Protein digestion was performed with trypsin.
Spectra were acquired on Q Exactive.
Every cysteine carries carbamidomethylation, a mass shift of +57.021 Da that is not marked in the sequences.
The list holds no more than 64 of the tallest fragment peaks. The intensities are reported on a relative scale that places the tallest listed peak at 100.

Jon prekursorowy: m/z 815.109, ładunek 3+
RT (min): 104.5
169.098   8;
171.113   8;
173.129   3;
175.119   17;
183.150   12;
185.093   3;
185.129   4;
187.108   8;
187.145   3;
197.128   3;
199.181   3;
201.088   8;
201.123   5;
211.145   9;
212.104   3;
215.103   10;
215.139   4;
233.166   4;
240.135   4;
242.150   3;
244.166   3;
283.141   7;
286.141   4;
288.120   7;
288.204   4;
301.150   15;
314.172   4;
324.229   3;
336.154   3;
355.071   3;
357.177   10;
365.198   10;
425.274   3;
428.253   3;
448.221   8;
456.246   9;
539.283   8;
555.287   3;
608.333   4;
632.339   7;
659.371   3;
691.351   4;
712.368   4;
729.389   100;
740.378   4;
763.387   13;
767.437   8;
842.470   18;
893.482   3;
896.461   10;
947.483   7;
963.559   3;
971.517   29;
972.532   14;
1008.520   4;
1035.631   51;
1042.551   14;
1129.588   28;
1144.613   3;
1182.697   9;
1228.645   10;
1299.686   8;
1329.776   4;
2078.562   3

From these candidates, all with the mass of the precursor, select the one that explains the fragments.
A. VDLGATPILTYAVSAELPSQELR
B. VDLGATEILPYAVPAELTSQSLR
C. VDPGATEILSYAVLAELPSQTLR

A
A count of matched b and y ions gives 15 for A, 4 for B and 4 for C.

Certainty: 99%
Annotation: 175.119 y1, 288.204 y2, 632.339 y5, 729.389 y6, 365.198 y6²⁺, 842.470 y7, 971.517 y8, 1042.551 y9, 1129.588 y10, 1228.645 y11, 1299.686 y12, 215.103 b2, 456.246 b5, 767.437 b8, 1144.613 b11, 712.368 y6-NH3, 539.283 b6-H2O, 963.559 b10-H2O, 187.108 a2, 428.253 a5, 171.113 int(LG), 183.150 int(PI-CO), 185.093 int(PS), 187.145 int(LT-CO), 197.128 int(LT-H2O), 201.088 int(AE), 211.145 int(PI), 215.139 int(LT), 242.150 int(LGA), 286.141 int(DLG), 288.120 int(SAE), 314.172 int(AEL), 324.229 int(PIL), 336.154 int(TYA), 357.177 int(DLGA), 425.274 int(TPIL)
Looks chimeric with: NSVFFPGGVLPLAVGR, 2+, precursor 815.46. Ions: 301.150 b3, 448.221 b4, 1035.631 y11, 1182.697 y12, 1329.776 y13